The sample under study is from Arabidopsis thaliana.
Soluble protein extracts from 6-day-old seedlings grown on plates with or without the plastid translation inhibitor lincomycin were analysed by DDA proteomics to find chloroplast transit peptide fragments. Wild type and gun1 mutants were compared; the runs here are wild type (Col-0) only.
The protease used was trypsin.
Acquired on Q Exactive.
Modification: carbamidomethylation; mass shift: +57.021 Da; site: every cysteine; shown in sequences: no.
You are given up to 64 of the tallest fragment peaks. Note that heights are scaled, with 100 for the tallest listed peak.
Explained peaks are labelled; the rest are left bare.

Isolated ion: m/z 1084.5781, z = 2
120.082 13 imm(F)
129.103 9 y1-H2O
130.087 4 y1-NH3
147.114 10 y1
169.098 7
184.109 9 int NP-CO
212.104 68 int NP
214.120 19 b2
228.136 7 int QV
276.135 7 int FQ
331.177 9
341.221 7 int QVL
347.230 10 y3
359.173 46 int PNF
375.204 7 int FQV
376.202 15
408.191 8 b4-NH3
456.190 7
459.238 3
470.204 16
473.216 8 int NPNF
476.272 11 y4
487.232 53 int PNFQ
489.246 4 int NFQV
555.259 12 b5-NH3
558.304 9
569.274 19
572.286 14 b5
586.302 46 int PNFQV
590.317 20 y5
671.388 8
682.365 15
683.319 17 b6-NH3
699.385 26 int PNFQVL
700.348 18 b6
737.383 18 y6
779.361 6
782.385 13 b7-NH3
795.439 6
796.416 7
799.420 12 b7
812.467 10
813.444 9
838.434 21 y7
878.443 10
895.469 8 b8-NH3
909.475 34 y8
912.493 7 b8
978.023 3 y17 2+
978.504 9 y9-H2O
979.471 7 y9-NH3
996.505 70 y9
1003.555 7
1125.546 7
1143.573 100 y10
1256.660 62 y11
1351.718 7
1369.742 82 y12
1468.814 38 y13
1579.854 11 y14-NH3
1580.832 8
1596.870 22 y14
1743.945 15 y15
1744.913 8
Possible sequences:
- VNPNFQVLLFSATFNETVK - 99%
Formula: C101H154N24O29; Theoretical neutral mass: 2167.1314 Da; Precursor mass error: +4.7 ppm